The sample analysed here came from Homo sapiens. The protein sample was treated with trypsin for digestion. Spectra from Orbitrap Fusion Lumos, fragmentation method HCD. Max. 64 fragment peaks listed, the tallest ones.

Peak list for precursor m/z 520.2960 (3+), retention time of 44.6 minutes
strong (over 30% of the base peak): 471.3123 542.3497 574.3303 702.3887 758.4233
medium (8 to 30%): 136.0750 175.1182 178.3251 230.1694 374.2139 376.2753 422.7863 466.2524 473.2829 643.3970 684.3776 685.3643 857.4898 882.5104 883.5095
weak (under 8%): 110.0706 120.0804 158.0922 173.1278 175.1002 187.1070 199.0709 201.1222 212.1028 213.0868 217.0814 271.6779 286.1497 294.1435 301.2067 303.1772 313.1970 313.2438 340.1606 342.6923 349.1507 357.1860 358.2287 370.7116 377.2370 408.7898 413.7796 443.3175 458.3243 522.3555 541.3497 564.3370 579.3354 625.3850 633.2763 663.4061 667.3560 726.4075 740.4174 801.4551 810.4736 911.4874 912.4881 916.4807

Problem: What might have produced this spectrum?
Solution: (+229.16)-AGLATDVQTVAQR
Probability: 99%

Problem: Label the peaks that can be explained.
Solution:
b6	758.42
y5	574.33
b3	471.31
y6	702.39
b4	542.35
cleaved tag	230.17
y3	374.21
y1	175.12
y4	473.28
y6-NH3	685.36
y6-H2O	684.38
b7	857.49
b5	643.40
b2	358.23
a3	443.32
b5-H2O	625.39
y6-H2O²⁺	342.69
y2	303.18
y7	801.46
TD internal	217.08
y2-NH3	286.15
b1	301.21
y3-NH3	357.19
TV-CO internal	173.13
b6-H2O	740.42
TV internal	201.12
y8	916.48
TD-H2O internal	199.07
y1-NH3	158.09

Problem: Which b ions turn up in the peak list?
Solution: b1, b2, b3, b4, b5, b6 and b7.

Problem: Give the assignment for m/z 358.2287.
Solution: m/z 358.2287 is b2: the first 2 residues (AG), charge 1+.

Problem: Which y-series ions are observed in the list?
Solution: y1, y2, y3, y4, y5, y6, y7 and y8.